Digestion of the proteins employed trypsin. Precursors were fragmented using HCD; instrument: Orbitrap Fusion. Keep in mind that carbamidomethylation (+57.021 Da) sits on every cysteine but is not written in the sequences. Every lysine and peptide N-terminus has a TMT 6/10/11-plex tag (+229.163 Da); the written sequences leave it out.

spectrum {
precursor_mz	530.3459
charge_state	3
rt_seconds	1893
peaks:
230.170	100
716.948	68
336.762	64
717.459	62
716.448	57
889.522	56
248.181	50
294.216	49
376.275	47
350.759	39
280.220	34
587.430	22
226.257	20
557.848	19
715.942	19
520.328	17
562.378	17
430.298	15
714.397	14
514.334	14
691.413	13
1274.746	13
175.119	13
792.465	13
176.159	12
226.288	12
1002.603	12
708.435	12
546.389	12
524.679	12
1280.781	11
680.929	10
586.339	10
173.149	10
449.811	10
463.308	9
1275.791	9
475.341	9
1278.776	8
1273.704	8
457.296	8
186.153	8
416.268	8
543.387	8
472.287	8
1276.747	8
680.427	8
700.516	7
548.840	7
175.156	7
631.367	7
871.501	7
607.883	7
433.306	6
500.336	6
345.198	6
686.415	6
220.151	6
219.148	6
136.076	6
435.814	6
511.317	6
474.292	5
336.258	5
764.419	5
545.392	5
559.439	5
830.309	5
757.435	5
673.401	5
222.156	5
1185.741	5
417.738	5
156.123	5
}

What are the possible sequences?
KIPTESVK, 0.99

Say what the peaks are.
376.275: y1 | 475.341: y2 | 562.378: y3 | 691.413: y4 | 792.465: y5 | 889.522: y6 | 1002.603: y7 | 587.430: b1 | 294.216: b1++ | 700.516: b2 | 350.759: b2++ | 449.811: b4++ | 514.334: b5++ | 557.848: b6++ | 673.401: y4-H2O | 871.501: y6-H2O | 548.840: b6-H2O++ | 559.439: a1 | 524.679: p-NH3+++ | 230.170: whole tag

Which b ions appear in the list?
b1, b2, b4, b5 and b6.

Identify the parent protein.
Protein O-mannosyl-transferase TMTC3 (TMTC3, Q6ZXV5), residues 841 to 848.